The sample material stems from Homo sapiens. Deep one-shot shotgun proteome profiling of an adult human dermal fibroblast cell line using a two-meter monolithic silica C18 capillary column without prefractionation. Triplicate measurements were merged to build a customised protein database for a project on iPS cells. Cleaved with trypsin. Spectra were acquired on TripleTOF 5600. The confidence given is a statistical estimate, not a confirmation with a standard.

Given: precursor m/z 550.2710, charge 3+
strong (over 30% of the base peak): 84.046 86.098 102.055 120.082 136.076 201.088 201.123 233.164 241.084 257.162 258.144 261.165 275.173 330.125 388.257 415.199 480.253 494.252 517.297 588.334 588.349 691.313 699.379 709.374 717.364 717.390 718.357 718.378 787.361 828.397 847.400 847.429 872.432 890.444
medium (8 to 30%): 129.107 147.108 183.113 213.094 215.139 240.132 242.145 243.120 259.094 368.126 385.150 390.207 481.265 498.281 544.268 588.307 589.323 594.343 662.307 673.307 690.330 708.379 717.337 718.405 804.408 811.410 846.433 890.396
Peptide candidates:
1. FLEEGNLEEAEIQK | secure
Modifications: none
Calculated monoisotopic mass: 1647.7992 Da
Explained intensity: 41%
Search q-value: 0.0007
Residues whose order the peaks leave open: F1-L2, E4-N6, Q13-K14
Explained peaks: 717.390 (y6), 86.098 (imm L/I), 588.334 (y5), 388.257 (y3), 120.082 (imm F), 102.055 (imm E), 699.379 (y6-H2O), 233.164 (a2), 275.173 (y2), 258.144 (y2-NH3), 517.297 (y4), 828.397 (y7-H2O), 257.162 (y2-H2O), 480.253 (y8²⁺), 415.199 (y7-NH3²⁺), 261.165 (b2), 390.207 (b3), 846.433 (y7), 544.268 (p-H2O³⁺)